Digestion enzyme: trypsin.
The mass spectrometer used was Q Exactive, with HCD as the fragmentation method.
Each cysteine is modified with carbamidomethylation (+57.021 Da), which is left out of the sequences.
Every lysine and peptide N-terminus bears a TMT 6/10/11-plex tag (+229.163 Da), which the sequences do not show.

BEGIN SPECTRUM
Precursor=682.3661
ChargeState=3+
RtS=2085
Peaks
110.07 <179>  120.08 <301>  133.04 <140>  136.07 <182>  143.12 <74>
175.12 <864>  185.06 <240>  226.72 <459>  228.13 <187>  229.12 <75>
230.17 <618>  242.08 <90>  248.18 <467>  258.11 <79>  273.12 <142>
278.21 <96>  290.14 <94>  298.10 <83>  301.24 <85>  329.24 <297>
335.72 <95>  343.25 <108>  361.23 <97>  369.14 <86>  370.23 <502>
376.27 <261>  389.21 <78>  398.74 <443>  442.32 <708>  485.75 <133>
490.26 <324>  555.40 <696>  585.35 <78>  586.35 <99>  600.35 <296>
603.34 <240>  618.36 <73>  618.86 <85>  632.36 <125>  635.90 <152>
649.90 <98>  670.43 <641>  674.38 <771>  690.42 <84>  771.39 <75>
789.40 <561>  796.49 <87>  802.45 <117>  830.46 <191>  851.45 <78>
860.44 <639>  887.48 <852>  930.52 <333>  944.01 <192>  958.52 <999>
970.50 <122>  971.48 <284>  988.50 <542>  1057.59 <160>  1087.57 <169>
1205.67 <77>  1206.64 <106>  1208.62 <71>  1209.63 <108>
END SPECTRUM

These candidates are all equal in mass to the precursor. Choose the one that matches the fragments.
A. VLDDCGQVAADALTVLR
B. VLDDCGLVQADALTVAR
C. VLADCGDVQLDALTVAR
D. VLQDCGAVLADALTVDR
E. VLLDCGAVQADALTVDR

Selected: E, VLLDCGAVQADALTVDR. Per candidate, the matched b and y ions number 3 for A, 3 for B, 3 for C, 10 for D and 18 for E.

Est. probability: 0.99
Ions assigned: y1 = 175.12, y2 = 290.14, y3 = 389.21, y4 = 490.26, y5 = 603.34, y6 = 674.38, y7 = 789.40, y8 = 860.44, y9 = 988.50, y10 = 1087.57, b1 = 329.24, b2 = 442.32, b3 = 555.40, b4 = 670.43, b5 = 830.46, b6 = 887.48, b7 = 958.52, b8 = 1057.59, y2-17 = 273.12, y7-18 = 771.39, y9-17 = 971.48, y9-18^2 = 485.75, a1 = 301.24, a7 = 930.52, int(VQ) = 228.13, int(LD) = 229.12, int(ADA) = 258.11, imm C(cam) = 133.04, cleaved tag = 230.17